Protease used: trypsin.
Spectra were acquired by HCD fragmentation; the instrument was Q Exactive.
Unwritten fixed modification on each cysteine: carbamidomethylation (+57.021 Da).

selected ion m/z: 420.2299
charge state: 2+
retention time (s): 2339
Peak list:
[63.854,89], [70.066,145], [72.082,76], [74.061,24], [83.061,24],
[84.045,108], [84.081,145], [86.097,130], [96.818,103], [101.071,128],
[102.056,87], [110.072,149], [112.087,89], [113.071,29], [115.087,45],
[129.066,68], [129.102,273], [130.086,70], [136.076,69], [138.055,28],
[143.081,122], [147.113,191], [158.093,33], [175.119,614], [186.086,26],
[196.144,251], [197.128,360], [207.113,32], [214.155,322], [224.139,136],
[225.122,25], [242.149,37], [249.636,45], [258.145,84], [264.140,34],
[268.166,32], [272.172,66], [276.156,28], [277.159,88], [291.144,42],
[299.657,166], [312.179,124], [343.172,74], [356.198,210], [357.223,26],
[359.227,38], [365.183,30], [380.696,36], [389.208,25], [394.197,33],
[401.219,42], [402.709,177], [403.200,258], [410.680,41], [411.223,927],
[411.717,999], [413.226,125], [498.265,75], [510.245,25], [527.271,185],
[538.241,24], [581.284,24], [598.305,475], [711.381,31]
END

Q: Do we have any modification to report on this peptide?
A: No, none to report.

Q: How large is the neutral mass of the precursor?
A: 838.445 Da, where the mass equals 2 times (m/z − 1.00728).

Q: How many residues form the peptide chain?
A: It has 7 residues.

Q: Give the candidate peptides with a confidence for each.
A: QLANTHR
Est. probability: 90%

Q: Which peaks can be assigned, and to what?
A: 411.717 precursor-NH3++ | 411.223 precursor-H2O++ | 175.119 y1 | 598.305 y5 | 214.155 a2 | 356.198 y6++ | 527.271 y4 | 299.657 y5++ | 110.072 imm H | 224.139 b2-H2O | 86.097 imm L/I | 101.071 a1 | 413.226 y3 | 312.179 y2 | 84.045 imm Q-NH3 | 112.087 imm R-NH3 | 291.144 y5-NH3++ | 242.149 b2 | 264.140 y4++ | 158.093 y1-NH3 | 186.086 AN internal | 510.245 y4-NH3 | 225.122 b2-NH3 | 581.284 y5-NH3 | 74.061 imm T

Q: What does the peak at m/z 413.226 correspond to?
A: m/z 413.226 is labelled y3, which refers to the last 3 residues (THR), charge 1+.

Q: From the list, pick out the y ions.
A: y1, y2, y3, y4, y5 and y6.